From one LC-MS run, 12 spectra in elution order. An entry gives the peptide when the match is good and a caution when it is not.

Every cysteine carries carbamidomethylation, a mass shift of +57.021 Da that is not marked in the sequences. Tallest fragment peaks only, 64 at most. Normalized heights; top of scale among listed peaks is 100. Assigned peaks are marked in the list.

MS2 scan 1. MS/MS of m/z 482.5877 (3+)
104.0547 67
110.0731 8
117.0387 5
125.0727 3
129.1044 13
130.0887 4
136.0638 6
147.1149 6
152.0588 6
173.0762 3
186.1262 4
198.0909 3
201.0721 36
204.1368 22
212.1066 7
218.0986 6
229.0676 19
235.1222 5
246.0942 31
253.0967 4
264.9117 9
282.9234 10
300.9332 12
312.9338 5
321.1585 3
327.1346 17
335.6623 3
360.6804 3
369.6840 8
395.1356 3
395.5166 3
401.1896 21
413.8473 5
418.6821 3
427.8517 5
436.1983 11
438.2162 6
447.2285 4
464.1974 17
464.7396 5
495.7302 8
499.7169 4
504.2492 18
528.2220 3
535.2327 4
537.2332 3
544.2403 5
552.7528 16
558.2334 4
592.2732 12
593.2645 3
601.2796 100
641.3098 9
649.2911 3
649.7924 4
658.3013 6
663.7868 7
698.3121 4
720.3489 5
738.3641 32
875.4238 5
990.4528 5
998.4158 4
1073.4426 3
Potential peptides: no reliable match

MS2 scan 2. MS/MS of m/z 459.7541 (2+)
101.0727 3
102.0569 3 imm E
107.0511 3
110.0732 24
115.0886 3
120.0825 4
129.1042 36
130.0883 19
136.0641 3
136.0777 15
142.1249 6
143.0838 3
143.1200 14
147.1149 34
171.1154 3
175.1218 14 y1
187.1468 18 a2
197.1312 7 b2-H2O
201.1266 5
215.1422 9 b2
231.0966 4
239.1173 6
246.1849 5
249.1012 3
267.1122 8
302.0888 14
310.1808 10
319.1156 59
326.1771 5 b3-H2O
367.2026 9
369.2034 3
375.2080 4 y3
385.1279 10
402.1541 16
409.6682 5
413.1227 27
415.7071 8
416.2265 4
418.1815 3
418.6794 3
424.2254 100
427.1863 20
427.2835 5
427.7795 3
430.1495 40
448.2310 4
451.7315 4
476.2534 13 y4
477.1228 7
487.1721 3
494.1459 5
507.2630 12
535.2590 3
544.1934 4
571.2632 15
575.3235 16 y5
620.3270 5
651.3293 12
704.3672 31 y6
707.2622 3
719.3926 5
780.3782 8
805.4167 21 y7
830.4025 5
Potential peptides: {"ITEVTAER": 0.95}
Formula: C38H67N11O15
Theoretical neutral mass: 917.4818 Da
Mass error: +12.9 ppm
Explained intensity: 18%

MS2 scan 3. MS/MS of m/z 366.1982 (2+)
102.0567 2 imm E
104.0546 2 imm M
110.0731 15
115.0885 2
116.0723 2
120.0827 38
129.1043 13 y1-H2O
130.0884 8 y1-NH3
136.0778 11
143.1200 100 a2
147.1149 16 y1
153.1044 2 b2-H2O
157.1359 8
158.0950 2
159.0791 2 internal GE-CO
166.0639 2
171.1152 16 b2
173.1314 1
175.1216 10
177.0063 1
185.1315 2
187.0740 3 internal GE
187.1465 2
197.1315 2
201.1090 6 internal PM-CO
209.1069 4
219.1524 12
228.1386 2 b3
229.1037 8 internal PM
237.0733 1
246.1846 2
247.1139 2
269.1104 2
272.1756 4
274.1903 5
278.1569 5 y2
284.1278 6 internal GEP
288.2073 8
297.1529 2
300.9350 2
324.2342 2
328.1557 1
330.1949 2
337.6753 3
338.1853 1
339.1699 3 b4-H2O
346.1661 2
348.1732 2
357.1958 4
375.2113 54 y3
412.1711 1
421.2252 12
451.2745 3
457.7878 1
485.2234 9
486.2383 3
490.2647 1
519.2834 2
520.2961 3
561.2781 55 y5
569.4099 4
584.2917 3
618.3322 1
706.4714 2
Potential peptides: {"GLGEPMK": 0.95}
Formula: C31H54N8O10S
Theoretical neutral mass: 730.3684 Da
Mass error: +18.4 ppm
Explained intensity: 59%

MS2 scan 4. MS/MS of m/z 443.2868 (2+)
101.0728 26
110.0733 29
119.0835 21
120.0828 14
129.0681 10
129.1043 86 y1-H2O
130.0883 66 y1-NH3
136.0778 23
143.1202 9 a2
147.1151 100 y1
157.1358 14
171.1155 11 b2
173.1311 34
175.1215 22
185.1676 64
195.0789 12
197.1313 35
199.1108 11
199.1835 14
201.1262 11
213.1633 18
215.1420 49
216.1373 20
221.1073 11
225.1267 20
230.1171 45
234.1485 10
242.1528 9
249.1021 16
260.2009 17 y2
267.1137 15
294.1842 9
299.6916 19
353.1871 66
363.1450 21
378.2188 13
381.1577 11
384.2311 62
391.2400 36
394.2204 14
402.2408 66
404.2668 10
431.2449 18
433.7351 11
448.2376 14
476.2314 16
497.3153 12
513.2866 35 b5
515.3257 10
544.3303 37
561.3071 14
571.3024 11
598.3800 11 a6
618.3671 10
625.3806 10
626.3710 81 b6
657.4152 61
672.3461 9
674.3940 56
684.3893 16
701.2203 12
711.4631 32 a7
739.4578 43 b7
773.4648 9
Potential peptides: {"GIRGEIIK": 0.80}

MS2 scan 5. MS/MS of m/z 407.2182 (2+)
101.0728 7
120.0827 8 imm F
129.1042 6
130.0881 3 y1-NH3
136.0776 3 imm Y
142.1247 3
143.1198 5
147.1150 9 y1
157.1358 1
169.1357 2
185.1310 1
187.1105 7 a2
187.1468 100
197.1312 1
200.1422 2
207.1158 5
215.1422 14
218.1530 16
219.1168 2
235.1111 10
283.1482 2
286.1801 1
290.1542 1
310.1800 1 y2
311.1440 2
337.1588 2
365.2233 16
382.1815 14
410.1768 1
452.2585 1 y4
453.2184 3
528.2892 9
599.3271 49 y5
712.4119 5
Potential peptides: {"DVFAAYK": 0.65}

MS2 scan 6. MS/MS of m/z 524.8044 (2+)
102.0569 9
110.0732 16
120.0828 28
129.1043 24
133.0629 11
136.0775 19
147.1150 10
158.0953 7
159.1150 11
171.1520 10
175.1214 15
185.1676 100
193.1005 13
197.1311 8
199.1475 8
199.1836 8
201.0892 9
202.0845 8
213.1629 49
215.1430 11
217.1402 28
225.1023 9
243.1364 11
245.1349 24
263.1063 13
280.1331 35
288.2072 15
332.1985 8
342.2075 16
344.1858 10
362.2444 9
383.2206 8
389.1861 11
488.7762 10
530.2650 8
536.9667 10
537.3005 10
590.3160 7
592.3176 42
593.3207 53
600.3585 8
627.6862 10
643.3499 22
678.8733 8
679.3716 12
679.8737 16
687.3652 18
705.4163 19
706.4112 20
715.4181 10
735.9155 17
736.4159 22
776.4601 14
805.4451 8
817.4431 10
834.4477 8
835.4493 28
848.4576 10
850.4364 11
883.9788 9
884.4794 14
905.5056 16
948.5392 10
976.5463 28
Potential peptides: unassigned

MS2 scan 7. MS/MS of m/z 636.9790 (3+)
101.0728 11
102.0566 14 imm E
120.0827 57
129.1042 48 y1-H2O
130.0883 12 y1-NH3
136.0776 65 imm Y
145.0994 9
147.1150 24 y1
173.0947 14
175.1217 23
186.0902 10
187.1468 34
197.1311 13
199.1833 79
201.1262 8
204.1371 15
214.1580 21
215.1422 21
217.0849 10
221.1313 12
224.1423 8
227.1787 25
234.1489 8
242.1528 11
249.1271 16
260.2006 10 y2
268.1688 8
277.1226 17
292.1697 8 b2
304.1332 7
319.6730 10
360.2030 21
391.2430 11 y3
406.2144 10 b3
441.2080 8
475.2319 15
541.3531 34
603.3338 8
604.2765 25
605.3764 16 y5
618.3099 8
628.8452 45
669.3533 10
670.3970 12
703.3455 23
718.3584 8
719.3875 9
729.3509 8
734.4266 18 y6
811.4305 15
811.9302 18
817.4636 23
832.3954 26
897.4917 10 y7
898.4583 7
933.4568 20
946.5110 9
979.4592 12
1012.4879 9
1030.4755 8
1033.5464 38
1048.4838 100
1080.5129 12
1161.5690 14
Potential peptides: {"YKNPYSGSDYETIMLK": 0.90}
Formula: C86H129N19O28S
Theoretical neutral mass: 1907.8975 Da
Mass error: +9.2 ppm
Explained intensity: 20%
Further peaks fit a co-eluting peptide: TLEEGQAVTFEVEDGQR (3+), giving y1 175.1217, b2 215.1422, y3 360.2030, y4 475.2319, y5 604.2765, y6 703.3455, b7 729.3509, y7 832.3954, y8 979.4592, y9 1080.5129

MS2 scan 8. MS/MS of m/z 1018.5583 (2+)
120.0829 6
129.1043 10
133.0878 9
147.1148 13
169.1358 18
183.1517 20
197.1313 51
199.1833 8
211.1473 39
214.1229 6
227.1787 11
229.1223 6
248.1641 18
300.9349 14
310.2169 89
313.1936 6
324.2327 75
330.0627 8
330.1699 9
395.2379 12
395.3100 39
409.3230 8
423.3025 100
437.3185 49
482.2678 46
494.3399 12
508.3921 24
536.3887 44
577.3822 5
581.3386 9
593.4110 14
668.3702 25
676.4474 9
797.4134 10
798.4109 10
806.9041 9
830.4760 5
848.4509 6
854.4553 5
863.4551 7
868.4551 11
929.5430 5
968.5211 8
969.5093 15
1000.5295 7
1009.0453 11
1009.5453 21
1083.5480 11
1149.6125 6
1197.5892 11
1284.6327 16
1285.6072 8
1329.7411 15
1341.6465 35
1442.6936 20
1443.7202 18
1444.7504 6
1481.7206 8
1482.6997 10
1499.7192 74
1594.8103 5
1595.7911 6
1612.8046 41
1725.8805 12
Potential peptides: unassigned

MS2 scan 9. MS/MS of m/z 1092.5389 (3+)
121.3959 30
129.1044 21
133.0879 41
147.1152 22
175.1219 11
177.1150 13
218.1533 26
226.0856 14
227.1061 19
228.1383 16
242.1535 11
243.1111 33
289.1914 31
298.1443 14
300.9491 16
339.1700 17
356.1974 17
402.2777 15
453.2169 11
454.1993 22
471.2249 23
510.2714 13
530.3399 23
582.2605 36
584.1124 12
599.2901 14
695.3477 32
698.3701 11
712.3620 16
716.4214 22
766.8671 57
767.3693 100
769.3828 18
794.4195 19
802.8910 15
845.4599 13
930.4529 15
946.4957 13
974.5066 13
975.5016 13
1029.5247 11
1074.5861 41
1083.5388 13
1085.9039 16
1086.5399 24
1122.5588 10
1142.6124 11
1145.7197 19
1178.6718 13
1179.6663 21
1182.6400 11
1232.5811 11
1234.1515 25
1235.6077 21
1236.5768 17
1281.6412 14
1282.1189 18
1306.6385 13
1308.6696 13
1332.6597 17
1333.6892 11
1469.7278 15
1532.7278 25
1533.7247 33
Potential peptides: unidentified

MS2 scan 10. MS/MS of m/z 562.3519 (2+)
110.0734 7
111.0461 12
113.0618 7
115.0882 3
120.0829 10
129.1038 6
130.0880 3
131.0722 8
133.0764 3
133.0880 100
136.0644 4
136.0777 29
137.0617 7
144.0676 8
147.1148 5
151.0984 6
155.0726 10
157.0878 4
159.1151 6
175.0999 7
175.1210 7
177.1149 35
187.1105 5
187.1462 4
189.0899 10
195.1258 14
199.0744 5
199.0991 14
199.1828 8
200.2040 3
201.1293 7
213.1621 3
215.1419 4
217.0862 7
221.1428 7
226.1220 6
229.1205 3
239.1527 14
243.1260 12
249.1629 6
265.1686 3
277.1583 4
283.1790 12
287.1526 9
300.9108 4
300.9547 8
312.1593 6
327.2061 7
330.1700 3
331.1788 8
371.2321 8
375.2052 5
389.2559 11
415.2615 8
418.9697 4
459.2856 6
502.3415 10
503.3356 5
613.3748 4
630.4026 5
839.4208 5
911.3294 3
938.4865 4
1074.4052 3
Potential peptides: unassigned

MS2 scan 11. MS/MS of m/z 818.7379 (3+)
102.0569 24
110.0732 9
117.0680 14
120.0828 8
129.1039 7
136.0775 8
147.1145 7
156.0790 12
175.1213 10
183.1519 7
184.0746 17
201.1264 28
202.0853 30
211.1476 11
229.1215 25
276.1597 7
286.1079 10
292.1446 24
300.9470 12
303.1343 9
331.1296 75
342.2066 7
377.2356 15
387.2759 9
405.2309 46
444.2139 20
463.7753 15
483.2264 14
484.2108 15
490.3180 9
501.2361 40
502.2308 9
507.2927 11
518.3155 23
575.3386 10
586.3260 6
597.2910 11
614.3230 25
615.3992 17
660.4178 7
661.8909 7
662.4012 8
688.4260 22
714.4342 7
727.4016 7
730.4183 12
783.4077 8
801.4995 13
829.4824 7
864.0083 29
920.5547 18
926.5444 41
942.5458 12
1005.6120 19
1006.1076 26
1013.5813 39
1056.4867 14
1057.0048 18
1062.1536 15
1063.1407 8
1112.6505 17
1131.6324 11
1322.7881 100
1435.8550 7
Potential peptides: none found

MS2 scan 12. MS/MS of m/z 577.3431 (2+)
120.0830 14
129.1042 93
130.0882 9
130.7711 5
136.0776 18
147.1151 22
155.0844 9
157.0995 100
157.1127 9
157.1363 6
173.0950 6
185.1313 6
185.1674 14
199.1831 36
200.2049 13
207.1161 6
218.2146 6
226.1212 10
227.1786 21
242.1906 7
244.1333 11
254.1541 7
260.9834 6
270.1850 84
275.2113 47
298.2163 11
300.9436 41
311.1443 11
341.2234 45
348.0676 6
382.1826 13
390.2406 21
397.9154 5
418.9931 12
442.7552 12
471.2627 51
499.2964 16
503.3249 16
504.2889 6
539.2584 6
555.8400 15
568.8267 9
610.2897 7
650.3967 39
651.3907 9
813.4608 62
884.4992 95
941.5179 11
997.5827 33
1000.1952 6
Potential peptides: not identified

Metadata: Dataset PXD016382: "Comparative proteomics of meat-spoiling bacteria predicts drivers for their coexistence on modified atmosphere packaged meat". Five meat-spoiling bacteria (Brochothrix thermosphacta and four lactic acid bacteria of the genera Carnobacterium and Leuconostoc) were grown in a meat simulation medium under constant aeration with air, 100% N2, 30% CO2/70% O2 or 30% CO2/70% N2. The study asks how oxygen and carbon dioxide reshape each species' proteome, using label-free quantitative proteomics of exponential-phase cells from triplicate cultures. Proteolytic enzyme: trypsin. MS instrument: Q Exactive HF-X | fragmentation: HCD.